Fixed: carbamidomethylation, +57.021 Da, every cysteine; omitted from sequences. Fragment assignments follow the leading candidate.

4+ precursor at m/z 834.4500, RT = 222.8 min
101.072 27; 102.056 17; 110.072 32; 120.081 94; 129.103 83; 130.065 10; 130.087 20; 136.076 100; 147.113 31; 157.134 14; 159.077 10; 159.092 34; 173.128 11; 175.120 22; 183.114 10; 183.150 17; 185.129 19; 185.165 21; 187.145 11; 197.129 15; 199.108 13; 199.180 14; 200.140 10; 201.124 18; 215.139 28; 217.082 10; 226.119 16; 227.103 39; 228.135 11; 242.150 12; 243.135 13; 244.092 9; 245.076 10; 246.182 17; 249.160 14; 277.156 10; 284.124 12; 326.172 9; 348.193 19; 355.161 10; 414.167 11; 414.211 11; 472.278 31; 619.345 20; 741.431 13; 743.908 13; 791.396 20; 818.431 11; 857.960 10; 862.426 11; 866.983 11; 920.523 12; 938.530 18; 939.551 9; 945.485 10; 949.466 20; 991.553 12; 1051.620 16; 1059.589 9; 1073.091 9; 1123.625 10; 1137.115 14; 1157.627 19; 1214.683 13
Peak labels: 147.113 -> y1; 246.182 -> y2; 472.278 -> y4; 619.345 -> y5; 791.396 -> y7; 862.426 -> y8; 949.466 -> y9; 243.135 -> b2; 938.530 -> b8; 1051.620 -> b9; 1214.683 -> b10; 991.553 -> b16²⁺; 1073.091 -> b17²⁺; 1137.115 -> b18²⁺; 129.103 -> y1-H2O; 130.087 -> y1-NH3; 920.523 -> b8-H2O; 102.056 -> a1; 215.139 -> a2; 159.077 -> internal-SA; 173.128 -> internal-IS-CO; 183.114 -> internal-IS-H2O; 199.108 -> internal-PE-CO; 201.124 -> internal-IS; 227.103 -> internal-PE; 242.150 -> internal-IQ; 244.092 -> internal-AGD; 249.160 -> internal-IY-CO; 277.156 -> internal-IY; 326.172 -> internal-PEV; 414.211 -> internal-QRE; 101.072 -> Imm-Q; 120.081 -> Imm-F; 136.076 -> Imm-Y
Assignment: ELISRLPEIYIQLQREYQISAGDFPEVK (prob. 0.99)
Molecular formula: C152H240N38O46 | Monoisotopic mass: 3333.7609 Da | Bonds covered: 14 of 27 | Source protein: EH domain-containing protein 4 (EHD4, Q9H223) | Protein positions: 333-360 | Neutral mass: 3333.771 Da | Stretches of unproven order: E1-L2, I3-E8, I11-E16, G22-D23, P25-E26

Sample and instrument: The sample was taken from Homo sapiens. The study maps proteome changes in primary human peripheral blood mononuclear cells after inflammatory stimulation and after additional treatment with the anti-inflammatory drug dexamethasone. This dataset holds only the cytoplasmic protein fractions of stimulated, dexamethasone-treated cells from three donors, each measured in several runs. Sample details: material: peripheral blood mononuclear cells; treatment: inflammatory stimulation plus dexamethasone; extract: cytoplasmic proteins. Digestion was done with trypsin. Fragmentation: HCD.